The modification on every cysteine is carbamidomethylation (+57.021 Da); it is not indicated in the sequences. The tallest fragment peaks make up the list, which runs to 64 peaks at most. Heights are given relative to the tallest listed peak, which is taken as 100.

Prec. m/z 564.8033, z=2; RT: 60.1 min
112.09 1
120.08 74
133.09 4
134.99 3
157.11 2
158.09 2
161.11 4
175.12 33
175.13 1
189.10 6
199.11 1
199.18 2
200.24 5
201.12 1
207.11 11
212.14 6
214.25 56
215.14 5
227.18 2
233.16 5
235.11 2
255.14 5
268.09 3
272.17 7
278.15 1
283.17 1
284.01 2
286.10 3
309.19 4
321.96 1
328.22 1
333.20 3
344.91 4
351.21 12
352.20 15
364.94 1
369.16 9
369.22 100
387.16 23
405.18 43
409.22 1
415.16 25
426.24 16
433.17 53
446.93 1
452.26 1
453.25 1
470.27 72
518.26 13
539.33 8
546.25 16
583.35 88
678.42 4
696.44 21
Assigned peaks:
| m/z | ion |
|---|---|
| 369.22 | y3+ |
| 583.35 | y5+ |
| 120.08 | imm(F) |
| 470.27 | y4+ |
| 433.17 | b4+ |
| 405.18 | a4+ |
| 175.12 | y1+ |
| 415.16 | b4-H2O+ |
| 696.44 | y6+ |
| 546.25 | b5+ |
| 352.20 | y3-NH3+ |
| 518.26 | a5+ |
| 351.21 | y3-H2O+ |
| 207.11 | SF-CO internal |
| 272.17 | y2+ |
| 215.14 | LT internal |
| 255.14 | y2-NH3+ |
| 678.42 | y6-H2O+ |
| 268.09 | b3-H2O+ |
| 286.10 | b3+ |
| 199.18 | IL-CO internal |
| 158.09 | y1-NH3+ |
| 157.11 | y1-H2O+ |
| 227.18 | IL internal |
| 235.11 | SF internal |
| 328.22 | ILT internal |
| 452.26 | y4-H2O+ |
| 199.11 | TP internal |
| 453.25 | y4-NH3+ |
| 283.17 | y5-H2O++ |
| 112.09 | imm(R-NH3) |
ID: (-17.03)-QSSFILTPPR (almost certain)
PTMs: cyclisation to pyroglutamate on the N-terminus | Precursor mass error: -4.8 ppm | Protein's organism: Homo sapiens

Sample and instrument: In terms of species, the sample is from Homo sapiens. The proteins underwent trypsin digestion. Fragment ions were generated by HCD.